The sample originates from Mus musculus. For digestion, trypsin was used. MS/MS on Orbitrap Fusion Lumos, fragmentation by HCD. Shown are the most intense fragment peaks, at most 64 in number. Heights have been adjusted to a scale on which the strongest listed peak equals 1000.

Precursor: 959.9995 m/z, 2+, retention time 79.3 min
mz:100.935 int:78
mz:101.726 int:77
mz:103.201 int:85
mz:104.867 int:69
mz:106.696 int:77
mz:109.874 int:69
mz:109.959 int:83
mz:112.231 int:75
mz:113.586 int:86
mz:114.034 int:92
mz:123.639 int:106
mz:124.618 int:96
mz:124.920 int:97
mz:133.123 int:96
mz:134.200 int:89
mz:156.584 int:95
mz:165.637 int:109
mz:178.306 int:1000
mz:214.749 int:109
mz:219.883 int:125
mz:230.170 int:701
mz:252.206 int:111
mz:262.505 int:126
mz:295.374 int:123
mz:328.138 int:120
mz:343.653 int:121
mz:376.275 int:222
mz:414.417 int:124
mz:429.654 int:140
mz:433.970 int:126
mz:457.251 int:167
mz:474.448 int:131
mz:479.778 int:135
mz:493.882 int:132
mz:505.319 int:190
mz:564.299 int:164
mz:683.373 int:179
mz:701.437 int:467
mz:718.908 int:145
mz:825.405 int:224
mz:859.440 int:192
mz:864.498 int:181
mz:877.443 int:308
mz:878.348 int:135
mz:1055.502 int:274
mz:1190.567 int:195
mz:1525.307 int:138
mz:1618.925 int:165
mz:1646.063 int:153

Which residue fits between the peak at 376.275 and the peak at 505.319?
The interval measures 129.044 and matches glutamate (E), residue mass 129.043.

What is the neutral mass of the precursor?
1917.984 Da, where the mass equals 2 times (m/z − 1.00728).

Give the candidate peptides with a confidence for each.
[TMT6plex]-GGYGFNTEYPVEK[TMT6plex]
Estimated confidence: 0.99

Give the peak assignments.
230.17  whole tag
376.28  y1
505.32  y2
564.30  b4
701.44  y4
825.41  b6
864.50  y5
1055.50  b8

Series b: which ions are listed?
b4, b6 and b8.